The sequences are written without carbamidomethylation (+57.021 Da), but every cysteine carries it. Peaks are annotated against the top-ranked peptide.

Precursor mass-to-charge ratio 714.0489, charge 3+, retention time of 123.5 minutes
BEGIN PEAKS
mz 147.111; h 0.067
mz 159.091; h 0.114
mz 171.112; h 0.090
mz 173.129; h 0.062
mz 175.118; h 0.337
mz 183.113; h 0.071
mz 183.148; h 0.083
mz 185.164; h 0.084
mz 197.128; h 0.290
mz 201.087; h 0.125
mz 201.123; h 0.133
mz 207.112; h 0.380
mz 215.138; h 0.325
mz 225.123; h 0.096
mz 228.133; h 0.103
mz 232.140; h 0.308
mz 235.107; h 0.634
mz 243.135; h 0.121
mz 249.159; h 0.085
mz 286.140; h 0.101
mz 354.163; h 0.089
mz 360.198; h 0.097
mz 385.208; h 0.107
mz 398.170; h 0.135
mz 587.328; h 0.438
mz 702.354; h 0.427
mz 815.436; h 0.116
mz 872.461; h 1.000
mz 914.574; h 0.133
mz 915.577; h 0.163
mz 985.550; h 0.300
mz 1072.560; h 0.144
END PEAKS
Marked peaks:
ion	m/z
y1	175.118
y2	232.140
y3	360.198
y5	587.328
y6	702.354
y7	815.436
y8	872.461
y9	985.550
y10	1072.560
b2	243.135
b2-H2O	225.123
b3-H2O	354.163
a2	215.138
internal-GL	171.112
internal-LS-CO	173.129
internal-LS-H2O	183.113
internal-EA	201.087
internal-LS	201.123
internal-NL	228.133
internal-GLD	286.140
internal-LEAA	385.208
Suggested sequence: ELEAAGGLVDLSLGLDNLQGR
Match confidence: 99%
Modified residues: none
Molecular formula: C91H154N26O33
Bonds covered: 10 of 20
Measured neutral mass: 2139.125 Da
Order not fixed by the main ion series: E1-L2, E3-L11, N17-L18

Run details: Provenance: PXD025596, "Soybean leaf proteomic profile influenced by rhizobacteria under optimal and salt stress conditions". Biological source: Glycine max. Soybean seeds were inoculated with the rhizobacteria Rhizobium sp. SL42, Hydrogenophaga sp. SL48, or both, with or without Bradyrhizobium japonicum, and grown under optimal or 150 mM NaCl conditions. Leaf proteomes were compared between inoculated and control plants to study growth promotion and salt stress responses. Conditions of this sample: material: leaf; setting: growth chamber, vermiculite; time: 28 days after planting. Peptides were produced with trypsin as the protease. Instrument | Q Exactive HF.